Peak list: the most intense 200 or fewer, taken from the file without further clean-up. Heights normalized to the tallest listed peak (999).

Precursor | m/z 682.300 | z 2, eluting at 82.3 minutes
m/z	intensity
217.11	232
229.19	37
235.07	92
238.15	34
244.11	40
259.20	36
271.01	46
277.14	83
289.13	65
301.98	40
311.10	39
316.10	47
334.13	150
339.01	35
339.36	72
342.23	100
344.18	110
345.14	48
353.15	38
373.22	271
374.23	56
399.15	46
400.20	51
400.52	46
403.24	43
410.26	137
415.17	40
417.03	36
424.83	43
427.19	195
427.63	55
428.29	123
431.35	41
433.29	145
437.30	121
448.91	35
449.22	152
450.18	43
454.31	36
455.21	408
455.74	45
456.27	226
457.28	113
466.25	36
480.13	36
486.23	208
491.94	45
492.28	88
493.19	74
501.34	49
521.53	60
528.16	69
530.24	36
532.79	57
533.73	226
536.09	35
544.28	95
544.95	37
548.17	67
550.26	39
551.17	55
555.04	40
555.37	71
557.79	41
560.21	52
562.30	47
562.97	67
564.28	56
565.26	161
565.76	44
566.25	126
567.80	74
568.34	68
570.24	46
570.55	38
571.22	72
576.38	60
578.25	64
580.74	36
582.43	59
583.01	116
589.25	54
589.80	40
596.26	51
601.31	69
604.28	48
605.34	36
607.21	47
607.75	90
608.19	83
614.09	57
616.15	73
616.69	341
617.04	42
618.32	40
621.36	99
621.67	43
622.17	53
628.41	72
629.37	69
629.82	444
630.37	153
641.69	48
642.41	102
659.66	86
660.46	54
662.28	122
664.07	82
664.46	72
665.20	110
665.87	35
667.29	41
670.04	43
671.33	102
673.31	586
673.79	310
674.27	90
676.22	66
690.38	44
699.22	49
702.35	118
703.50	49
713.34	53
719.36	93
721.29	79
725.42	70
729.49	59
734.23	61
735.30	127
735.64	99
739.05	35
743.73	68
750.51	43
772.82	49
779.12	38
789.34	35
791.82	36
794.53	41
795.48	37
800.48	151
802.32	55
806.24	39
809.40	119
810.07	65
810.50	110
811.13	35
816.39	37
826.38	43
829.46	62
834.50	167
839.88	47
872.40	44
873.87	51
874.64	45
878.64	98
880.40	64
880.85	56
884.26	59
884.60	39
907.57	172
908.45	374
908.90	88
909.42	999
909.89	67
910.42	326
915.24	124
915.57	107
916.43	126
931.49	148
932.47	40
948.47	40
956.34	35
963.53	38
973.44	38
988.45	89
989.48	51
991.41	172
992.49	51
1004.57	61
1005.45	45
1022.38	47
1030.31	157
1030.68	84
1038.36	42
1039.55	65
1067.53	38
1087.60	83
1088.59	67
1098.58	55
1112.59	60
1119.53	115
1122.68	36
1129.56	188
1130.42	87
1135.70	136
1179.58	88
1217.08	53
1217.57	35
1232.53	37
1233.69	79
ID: DAFVDNGPVDVES
How sure: high
Other contenders: none in contention
Modifications: none
Formula: C58H86N14O24
Intensity explained: 13%
Backbone bonds with an ion: 5 of 12
From protein: Rubredoxin-like domain-containing protein (AB1Y20_018277, A0AB34JP58)
Organism: Prymnesium parvum
Observed mass: 1362.585 Da
Peak identities: 235.07 -> y(2); 449.22 -> y(4); 702.35 -> y(7); 931.49 -> y(9); 433.29 -> b(4); 662.28 -> b(6); 719.36 -> b(7); 1129.56 -> b(11); 217.11 -> y(2)-H2O; 415.17 -> b(4)-H2O; 334.13 -> y(3) or b(3); 673.31 -> precursor-H2O++; 450.18 -> y(4) isotope; 703.50 -> y(7) isotope; 932.47 -> y(9) isotope; 1130.42 -> b(11) isotope

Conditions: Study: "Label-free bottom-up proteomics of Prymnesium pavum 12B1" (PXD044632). The sample analysed here came from Prymnesium parvum. Sample details: strain: 12B1; material: lyophilized cell pellet; extract: tryptic peptides (urea/SDS lysate). Protease: trypsin. The instrument was Orbitrap Fusion, and the fragmentation method was CID. MS2 resolution: low (0.5 m/z tolerance).